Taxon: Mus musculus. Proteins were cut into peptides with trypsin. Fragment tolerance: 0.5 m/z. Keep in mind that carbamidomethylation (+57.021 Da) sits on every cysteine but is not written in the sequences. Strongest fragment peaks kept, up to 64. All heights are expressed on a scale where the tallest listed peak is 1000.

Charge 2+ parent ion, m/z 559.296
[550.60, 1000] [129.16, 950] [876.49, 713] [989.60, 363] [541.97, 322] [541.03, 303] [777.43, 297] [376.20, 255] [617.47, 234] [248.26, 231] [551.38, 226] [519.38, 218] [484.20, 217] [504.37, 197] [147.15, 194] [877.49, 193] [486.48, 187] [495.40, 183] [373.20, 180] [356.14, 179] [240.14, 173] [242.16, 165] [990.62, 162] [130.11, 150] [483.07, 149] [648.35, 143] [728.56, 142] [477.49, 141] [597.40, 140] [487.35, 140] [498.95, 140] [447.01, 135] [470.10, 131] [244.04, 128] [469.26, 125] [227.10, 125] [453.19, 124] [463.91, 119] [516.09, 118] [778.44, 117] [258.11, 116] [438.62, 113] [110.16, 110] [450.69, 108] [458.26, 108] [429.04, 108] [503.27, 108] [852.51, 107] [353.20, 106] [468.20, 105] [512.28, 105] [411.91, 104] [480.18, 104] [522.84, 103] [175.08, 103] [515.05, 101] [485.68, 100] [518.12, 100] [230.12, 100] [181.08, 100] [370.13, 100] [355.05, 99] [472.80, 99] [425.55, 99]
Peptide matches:
- QDEQLQKTK - very strong
Calculated mass: 1116.5775 Da; Bond coverage: 7 of 8; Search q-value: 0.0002; Protein: Clathrin light chain A (Clta, O08585); Observed mass: 1116.577 Da
Peak assignments: y1-18 at 129.16 | y1 at 147.15 | b2-17 at 227.10 | y2 at 248.26 | b3-17 at 356.14 | b3 at 373.20 | y3 at 376.20 | b4-17 at 484.20 | y8^2 at 495.40 | y4 at 504.37 | p-18^2 at 550.60 | y5 at 617.47 | b7-18 at 852.51 | y8 at 989.60 | y8+i at 990.62